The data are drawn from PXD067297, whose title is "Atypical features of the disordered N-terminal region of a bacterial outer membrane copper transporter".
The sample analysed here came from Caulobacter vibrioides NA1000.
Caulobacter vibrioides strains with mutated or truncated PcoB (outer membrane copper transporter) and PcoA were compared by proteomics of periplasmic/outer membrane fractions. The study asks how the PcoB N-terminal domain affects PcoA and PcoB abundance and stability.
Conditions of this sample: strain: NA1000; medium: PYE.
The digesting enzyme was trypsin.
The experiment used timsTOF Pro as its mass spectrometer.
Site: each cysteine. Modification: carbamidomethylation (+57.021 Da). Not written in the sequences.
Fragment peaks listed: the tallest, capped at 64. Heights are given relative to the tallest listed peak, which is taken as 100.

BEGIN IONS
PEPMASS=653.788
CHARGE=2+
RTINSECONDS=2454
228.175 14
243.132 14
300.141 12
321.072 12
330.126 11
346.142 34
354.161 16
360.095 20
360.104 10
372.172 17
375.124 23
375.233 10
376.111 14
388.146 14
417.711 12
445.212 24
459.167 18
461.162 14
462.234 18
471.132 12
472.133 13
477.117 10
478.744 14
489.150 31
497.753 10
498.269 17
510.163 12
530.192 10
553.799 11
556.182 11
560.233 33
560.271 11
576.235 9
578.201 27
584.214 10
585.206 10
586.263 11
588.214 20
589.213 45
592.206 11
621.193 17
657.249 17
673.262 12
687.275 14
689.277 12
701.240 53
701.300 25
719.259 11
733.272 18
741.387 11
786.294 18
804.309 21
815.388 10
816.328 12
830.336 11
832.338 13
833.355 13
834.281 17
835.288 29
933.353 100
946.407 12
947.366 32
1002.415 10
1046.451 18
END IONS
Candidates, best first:
#1 VDMVDDEELLE - secure, 98%
Modifications: none
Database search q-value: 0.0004
Protein: Elongation factor Tu (tufA, Q99QM0)
Position in protein: 138-148
Species: Caulobacter vibrioides
Precursor neutral mass: 1305.561 Da
Annotated peaks: 243.132 y2-H2O, 346.142 b3, 360.104 internal DDE, 445.212 b4, 489.150 internal DDEE, 560.233 b5, 657.249 b6-H2O, 786.294 b7-H2O, 804.309 b7, 933.353 b8, 1046.451 b9